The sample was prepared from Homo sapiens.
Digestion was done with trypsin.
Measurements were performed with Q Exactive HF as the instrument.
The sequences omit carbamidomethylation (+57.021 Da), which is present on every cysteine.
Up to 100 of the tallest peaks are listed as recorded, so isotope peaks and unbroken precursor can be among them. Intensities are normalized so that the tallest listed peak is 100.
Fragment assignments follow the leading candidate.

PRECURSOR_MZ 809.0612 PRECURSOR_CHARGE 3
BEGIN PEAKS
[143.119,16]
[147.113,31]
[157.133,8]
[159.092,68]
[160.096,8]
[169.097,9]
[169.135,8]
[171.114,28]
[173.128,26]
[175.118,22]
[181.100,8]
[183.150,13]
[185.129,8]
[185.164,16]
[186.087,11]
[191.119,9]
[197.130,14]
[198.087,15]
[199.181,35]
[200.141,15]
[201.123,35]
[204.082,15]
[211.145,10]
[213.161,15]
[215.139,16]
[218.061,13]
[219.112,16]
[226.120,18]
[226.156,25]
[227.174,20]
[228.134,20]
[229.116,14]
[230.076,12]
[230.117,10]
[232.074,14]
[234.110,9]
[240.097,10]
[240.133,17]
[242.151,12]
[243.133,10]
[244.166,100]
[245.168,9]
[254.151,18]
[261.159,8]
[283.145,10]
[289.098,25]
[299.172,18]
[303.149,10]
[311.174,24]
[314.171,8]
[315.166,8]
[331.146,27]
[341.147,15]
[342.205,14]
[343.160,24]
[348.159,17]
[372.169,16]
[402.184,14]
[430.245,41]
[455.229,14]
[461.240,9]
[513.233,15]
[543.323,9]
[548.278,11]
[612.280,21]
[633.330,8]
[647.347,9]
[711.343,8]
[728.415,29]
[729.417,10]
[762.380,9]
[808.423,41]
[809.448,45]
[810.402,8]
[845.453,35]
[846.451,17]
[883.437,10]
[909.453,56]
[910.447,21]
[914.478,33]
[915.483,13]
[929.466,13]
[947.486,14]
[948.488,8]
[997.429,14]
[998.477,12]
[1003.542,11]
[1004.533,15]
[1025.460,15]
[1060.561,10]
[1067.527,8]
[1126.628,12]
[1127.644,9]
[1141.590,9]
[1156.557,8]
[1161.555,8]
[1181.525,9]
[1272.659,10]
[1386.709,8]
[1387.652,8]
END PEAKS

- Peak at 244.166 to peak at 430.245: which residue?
  Measured gap 186.079 versus residue mass 186.079: a match to tryptophan (W).

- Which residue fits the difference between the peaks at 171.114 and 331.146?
  The peaks are 160.032 apart, matching cysteine (C) with carbamidomethylation with residue mass 160.031.

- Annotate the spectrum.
  y(1) +K (147.113), y(2) +P (244.166), y(3) +W (430.245), y(4) +I (543.323), y(6) +GQ (728.415), y(7) +W (914.478), y(10) +MNI (1272.659), y(11) +N (1386.709), y(12)(2+) +H (762.380), y(19)(2+) (1156.557), b(2) +IG (171.114), b(3) +C (331.146), b(4) +A (402.184), b(17)(2+) (998.477), y(2)-H2O (226.156), b(6)-NH3 (612.280), a(2) (143.119), a(3) (303.149), internal GCA (289.098), internal AIN (299.172), internal WGQ (372.169), immonium W (159.092), immonium W M+1 (160.096), y(2) M+1 (245.168), y(6) M+1 (729.417), y(7) M+1 (915.483)

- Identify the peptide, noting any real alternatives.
  IGCAINLCHNMNIWGQIWPK
Match confidence: 99%

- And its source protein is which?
  Cysteine-rich secretory protein LCCL domain-containing 1 (CRISPLD1, Q9H336), residues 179 to 198.

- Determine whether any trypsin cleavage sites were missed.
  There are none.

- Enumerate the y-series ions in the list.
  y1, y2, y3, y4, y6, y7, y10, y11, y12 and y19.

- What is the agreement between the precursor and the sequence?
  The computed m/z is 809.0624; the error is therefore -1.5 ppm.